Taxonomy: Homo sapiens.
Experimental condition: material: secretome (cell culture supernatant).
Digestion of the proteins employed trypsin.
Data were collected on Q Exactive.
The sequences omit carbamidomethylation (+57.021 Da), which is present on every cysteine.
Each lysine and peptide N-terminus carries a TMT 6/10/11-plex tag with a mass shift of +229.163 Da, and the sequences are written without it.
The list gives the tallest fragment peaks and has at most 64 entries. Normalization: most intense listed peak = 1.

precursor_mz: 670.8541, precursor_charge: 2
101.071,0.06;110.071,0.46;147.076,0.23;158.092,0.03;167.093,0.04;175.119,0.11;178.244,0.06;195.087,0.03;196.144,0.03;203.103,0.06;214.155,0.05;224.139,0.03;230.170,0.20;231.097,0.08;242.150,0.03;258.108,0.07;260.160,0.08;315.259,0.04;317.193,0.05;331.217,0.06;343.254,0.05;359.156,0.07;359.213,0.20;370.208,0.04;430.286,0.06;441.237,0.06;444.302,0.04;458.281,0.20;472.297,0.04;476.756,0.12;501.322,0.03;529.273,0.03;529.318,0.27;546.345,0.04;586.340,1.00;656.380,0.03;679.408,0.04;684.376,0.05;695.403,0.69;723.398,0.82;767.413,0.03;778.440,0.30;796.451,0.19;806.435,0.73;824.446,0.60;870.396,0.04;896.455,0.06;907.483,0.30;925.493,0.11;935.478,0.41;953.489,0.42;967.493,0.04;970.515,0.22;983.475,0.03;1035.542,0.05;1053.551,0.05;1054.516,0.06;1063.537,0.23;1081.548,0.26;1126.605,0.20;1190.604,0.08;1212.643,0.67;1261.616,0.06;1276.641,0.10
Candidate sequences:
- EVAGHTEQLQ, 99%
Modifications: only the fixed ones | Monoisotopic mass: 1339.6935 Da | Precursor mass error: +0.1 ppm | Intensity explained: 71% | Bonds covered: 9 of 9 | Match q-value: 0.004 | Protein match: Keratin, type I cytoskeletal 19 (KRT19, P08727) | Taxon: Homo sapiens | Peptide ends: one end was not made by the enzyme | Order taken from the database: none
Explained peaks: 147.076 y1 | 260.160 y2 | 359.213 b1 | 458.281 b2 | 529.318 b3 | 586.340 b4 | 723.398 b5 | 824.446 b6 | 953.489 b7 | 1081.548 b8 | 242.150 y2-H2O | 370.208 y3-H2O | 806.435 b6-H2O | 935.478 b7-H2O | 1063.537 b8-H2O | 331.217 a1 | 430.286 a2 | 501.322 a3 | 695.403 a5 | 796.451 a6 | 925.493 a7 | 1053.551 a8 | 167.093 GH-CO internal | 195.087 GH internal | 203.103 TE-CO internal | 231.097 TE internal | 258.108 EQ internal | 359.156 TEQ internal | 101.071 imm. Q | 110.071 imm. H | 230.170 intact tag